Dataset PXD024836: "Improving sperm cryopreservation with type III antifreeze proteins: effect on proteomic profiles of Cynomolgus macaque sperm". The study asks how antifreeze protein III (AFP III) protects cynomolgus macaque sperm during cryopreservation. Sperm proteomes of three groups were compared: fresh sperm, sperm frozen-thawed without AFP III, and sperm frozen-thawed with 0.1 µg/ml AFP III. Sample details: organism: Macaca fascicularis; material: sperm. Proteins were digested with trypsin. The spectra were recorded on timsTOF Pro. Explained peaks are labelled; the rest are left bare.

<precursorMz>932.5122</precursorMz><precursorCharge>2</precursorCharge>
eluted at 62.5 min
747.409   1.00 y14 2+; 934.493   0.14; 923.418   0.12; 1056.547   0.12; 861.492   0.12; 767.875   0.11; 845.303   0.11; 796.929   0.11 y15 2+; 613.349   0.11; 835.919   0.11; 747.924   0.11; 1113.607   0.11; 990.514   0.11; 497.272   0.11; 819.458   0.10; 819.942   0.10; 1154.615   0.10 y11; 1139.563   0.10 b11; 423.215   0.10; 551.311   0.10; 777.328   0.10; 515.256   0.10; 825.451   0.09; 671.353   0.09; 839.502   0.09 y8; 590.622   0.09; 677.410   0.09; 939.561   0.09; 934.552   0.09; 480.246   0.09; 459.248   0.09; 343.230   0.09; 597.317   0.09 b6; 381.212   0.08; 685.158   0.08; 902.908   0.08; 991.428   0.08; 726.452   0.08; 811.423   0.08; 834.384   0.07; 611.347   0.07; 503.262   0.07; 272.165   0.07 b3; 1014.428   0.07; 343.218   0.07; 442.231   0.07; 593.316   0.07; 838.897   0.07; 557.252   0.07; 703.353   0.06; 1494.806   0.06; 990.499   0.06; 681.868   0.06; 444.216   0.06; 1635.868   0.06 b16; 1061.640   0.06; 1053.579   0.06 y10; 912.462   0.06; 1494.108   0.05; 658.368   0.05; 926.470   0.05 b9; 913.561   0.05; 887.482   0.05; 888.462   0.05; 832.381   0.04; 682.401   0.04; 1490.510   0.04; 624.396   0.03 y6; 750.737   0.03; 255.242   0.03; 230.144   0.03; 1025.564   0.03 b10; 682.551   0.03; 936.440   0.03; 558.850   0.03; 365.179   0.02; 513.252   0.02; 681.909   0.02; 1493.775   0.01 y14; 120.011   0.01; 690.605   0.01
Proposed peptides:
  ISAVPELTDVNTGKPIPL: 50%